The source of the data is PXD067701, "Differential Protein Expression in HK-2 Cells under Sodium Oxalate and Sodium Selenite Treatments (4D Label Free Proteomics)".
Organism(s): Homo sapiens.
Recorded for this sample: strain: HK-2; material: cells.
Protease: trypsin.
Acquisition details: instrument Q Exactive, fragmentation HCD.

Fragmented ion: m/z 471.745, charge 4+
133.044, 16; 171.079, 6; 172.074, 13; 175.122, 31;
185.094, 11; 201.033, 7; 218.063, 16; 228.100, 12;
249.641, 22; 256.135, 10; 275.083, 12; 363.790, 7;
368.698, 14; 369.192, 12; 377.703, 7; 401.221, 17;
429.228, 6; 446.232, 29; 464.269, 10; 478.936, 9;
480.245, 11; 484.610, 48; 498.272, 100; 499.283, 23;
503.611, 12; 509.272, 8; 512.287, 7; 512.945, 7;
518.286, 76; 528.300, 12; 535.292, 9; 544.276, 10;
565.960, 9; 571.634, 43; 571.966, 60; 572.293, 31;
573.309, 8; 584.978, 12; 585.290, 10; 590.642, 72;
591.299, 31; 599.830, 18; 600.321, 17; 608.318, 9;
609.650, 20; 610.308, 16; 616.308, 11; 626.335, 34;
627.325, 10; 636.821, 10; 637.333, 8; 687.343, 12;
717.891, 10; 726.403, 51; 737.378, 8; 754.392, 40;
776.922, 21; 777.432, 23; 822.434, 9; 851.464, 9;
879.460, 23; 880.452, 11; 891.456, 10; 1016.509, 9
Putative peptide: GGGC[Carbamidomethyl]TPRPPIHQQPPER
Conf.: 0.99
Modifications: carbamidomethylation on C4; Matched intensity: 61%; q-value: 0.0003; Observed mass: 1882.951 Da; Termini: one end was not made by the enzyme; Residues the ladder does not order: P6-R7, P8-I10, P15-E16
Fragment ions: 175.122: y1, 401.221: y3, 498.272: y4, 249.641: y4(2+), 626.335: y5, 754.392: y6, 377.703: y6(2+), 891.456: y7, 446.232: y7(2+), 599.830: y10(2+), 726.403: y12(2+), 484.610: y12(3+), 518.286: y13(3+), 571.634: y14(3+), 590.642: y15(3+), 609.650: y16(3+), 172.074: b3, 368.698: y6-H2O(2+), 369.192: y6-NH3(2+), 717.891: y12-NH3(2+), 218.063: internal GC[Carbamidomethyl], 275.083: internal GGC[Carbamidomethyl], 133.044: immonium C(cam), 571.966: y14(3+) isotope